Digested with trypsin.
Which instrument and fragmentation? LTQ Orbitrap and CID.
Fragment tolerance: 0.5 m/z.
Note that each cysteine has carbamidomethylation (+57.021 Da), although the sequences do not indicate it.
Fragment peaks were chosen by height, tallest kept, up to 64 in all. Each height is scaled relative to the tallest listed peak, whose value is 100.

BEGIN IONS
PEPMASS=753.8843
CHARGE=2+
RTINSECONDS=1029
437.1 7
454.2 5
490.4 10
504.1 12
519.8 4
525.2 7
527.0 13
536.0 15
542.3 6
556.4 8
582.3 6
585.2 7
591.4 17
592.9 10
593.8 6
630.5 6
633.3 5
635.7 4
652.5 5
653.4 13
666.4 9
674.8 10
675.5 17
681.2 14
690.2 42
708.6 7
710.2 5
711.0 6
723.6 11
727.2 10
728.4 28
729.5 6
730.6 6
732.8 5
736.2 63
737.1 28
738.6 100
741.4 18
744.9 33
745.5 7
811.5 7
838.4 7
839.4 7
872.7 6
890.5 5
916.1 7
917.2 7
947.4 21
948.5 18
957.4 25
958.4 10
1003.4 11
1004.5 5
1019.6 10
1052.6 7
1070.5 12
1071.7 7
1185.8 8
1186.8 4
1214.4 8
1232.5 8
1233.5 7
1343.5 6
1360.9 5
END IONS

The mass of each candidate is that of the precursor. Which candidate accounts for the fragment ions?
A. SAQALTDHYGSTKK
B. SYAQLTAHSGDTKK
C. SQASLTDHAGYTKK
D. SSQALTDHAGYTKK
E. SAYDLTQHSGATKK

E - SAYDLTQHSGATKK.

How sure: firm
Fragment ions:
  504.1 y(5)
  591.4 y(6)
  728.4 y(7)
  957.4 y(9)
  1070.5 y(10)
  536.0 y(10)^2
  1185.8 y(11)
  674.8 y(12)^2
  437.1 b(4)
  1003.4 b(9)
  1232.5 b(12)
  838.4 y(8)-18
  1052.6 y(10)-18
  633.3 b(6)-18
  1214.4 b(12)-18
  1343.5 b(13)-17
  744.9 precursor-18^2
  729.5 y(7) M+1
  958.4 y(9) M+1
  1004.5 b(9) M+1
  1071.7 y(10) M+1
  1186.8 y(11) M+1
  1233.5 b(12) M+1